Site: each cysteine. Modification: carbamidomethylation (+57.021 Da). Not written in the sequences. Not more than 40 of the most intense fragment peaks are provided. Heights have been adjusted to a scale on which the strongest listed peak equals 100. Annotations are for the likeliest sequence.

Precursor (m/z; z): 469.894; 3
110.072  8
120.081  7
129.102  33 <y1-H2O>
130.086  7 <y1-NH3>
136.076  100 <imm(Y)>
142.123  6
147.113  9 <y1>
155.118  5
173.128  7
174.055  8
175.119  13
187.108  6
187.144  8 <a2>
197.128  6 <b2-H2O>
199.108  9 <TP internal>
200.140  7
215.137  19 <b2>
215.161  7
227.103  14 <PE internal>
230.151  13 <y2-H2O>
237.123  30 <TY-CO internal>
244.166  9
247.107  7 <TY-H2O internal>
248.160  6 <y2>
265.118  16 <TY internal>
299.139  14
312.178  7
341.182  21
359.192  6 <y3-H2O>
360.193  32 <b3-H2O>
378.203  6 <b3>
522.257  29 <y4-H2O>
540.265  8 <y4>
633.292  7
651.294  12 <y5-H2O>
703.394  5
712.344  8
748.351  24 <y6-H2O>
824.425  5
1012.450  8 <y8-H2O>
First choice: LTYYTPEYETK
Reliability: confident
Modifications: none; Explained intensity: 72%; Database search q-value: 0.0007; Observed mass: 1406.660 Da; Order not fixed by the main ion series: L1-T2, Y4-E7, Y8-E9

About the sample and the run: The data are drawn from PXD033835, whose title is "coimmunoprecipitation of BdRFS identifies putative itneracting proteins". Sample organism: Brachypodium distachyon. Protease: trypsin. Acquisition instrument: Q Exactive HF. Multiply charged fragments may be listed at their singly charged m/z, since the data were charge-deconvoluted.